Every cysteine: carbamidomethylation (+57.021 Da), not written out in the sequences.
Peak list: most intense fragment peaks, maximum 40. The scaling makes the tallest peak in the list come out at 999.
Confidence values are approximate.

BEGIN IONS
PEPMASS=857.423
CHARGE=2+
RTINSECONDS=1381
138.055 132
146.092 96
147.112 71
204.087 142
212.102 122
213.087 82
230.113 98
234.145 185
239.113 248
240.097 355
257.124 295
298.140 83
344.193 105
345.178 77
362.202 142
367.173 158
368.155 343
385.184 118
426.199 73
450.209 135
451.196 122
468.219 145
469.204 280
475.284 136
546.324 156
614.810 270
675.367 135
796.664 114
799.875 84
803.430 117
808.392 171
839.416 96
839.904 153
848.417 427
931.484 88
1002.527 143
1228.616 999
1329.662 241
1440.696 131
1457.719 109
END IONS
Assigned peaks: y1 147.112, int(QT-18) 212.102, int(QT) 230.113, y2 234.145, b2-18 239.113, b2-17 240.097, b2 257.124, int(PEA) 298.140, y3-18 344.193, y3-17 345.178, y3 362.202, b3-18 367.173, b3-17 368.155, b3 385.184, int(PEAQ) 426.199, b4-18 468.219, b4-17 469.204, y4 475.284, y5 546.324, y11^2+ 614.810, y6 675.367, y7 803.430, prec-18^2+ 848.417, y8 931.484, y9 1002.527, y11 1228.616, y12 1329.662, y13-17 1440.696, y13 1457.719
Interpretation: QQQTPEAQQEALQSK (confident)
Modifications: none; Chemical formula: C70H116N22O28; Monoisotopic mass: 1712.8329 Da; Protein: RNA recognition motif-containing protein (TGGT1_294710, A0A125YVJ2); Location: 376-390; Organism: Toxoplasma gondii; Observed mass: 1712.831 Da

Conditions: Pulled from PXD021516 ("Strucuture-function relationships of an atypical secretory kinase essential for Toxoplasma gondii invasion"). Biological source: Toxoplasma gondii GT1. The protease here was trypsin. The data come from Q Exactive Plus.